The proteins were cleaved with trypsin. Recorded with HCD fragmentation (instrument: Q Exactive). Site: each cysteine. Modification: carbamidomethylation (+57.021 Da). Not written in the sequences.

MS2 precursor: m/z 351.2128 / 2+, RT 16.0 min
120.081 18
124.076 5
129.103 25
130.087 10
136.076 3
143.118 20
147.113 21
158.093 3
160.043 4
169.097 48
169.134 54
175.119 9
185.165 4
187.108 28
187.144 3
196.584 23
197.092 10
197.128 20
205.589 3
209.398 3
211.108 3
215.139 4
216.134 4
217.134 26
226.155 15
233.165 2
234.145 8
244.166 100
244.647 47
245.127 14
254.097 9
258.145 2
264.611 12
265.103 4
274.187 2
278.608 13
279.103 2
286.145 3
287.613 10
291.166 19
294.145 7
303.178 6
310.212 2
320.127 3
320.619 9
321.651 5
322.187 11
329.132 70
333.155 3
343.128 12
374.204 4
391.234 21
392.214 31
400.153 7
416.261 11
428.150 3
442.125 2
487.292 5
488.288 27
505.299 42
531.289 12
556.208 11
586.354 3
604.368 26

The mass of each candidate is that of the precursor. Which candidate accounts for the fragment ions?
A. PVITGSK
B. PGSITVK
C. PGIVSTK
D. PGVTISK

Option A. b and y ions that find a matching peak: 8 for A, 2 for B, 2 for C and 3 for D.

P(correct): 99%
Assignments: 169.134 (a2+), 505.299 (y5+), 392.214 (y4+), 604.368 (y6+), 129.103 (y1-H2O+), 147.113 (y1+), 197.128 (b2+), 291.166 (y3+), 130.087 (y1-NH3+), 234.145 (y2+), 487.292 (y5-H2O+), 216.134 (y2-H2O+), 374.204 (y4-H2O+), 586.354 (y6-H2O+), 310.212 (b3+)